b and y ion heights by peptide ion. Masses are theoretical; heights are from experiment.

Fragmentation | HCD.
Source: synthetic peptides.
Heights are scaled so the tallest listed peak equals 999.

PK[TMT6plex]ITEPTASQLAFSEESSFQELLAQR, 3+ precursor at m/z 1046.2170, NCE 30
- 175.1190 (666) y1
- 374.2146 (999) y3
- 487.2987 (333) y4
- 641.8638 (999) b10^2+
- 698.4059 (666) b11^2+
- 733.9244 (666) b12^2+
- 798.4922 (999) b5
- 857.4839 (333) y7
- 1004.5524 (666) y8
- 1067.6299 (333) b8
- 1091.5844 (666) y9
- 1178.6165 (999) y10
- 1307.6591 (666) y11
- 1436.7015 (666) y12
- 1523.7336 (666) y13
- 1670.8020 (333) y14

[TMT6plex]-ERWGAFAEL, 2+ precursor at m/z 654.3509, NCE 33
- 132.1019 (60) y1
- 261.1445 (40) y2
- 332.1816 (20) y3
- 359.2128 (40) b1
- 379.7110 (20) b4^2+
- 415.2296 (60) b5^2+
- 488.7637 (190) b6^2+
- 515.3139 (40) b2
- 524.2823 (320) b7^2+
- 588.8036 (999) b8^2+
- 829.4518 (30) b5
- 949.4890 (40) y8
- 976.5202 (40) b6
- 1047.5574 (60) b7
- 1176.6000 (30) b8

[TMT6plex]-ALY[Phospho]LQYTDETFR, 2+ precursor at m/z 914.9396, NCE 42
- 175.1190 (639) y1
- 301.2073 (999) b1
- 322.1874 (200) y2
- 414.2914 (689) b2
- 423.2350 (360) y3
- 552.2776 (739) y4
- 657.3210 (579) b3
- 667.3046 (100) y5
- 768.3522 (80) y6
- 770.4051 (240) b4
- 898.4637 (240) b5
- 931.4156 (90) y7
- 1059.4741 (50) y8
- 1061.5270 (30) b6
- 1172.5582 (50) y9
- 1277.6017 (20) b8
- 1415.5879 (10) y10
- 1528.6720 (20) y11